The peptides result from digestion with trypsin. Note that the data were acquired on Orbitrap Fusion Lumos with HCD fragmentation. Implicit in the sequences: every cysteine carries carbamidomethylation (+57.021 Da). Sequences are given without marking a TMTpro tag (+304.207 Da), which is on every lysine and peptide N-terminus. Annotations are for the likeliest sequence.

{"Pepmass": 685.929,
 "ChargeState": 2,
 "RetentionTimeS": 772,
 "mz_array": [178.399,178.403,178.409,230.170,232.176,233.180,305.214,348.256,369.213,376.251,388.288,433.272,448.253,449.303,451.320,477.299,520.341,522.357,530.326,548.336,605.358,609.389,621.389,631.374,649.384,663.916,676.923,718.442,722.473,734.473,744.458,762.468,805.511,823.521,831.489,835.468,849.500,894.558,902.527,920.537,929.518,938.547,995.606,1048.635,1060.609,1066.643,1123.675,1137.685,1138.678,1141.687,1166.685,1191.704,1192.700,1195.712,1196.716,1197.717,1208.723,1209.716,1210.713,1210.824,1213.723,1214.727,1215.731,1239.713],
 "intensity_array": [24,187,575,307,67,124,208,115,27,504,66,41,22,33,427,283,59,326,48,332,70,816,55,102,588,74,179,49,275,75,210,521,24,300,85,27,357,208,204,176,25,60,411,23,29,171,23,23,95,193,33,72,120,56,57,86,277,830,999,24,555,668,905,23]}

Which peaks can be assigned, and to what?
451.32 = y1 | 522.36 = y2 | 609.39 = y3 | 722.47 = y4 | 823.52 = y5 | 894.56 = y6 | 995.61 = y7 | 376.25 = b1 | 477.30 = b2 | 548.34 = b3 | 649.38 = b4 | 762.47 = b5 | 849.50 = b6 | 920.54 = b7 | 805.51 = y5-H2O | 530.33 = b3-H2O | 631.37 = b4-H2O | 744.46 = b5-H2O | 831.49 = b6-H2O | 902.53 = b7-H2O | 348.26 = a1 | 449.30 = a2 | 520.34 = a3 | 621.39 = a4 | 734.47 = a5 | 676.92 = p-H2O²⁺ | 305.21 = cleaved tag

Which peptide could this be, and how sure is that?
ATATISAK, probability 99%

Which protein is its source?
WW domain-binding protein 11 (WBP11, Q9Y2W2), residues 558 to 565.

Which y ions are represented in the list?
y1, y2, y3, y4, y5, y6 and y7.

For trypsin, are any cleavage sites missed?
There are none.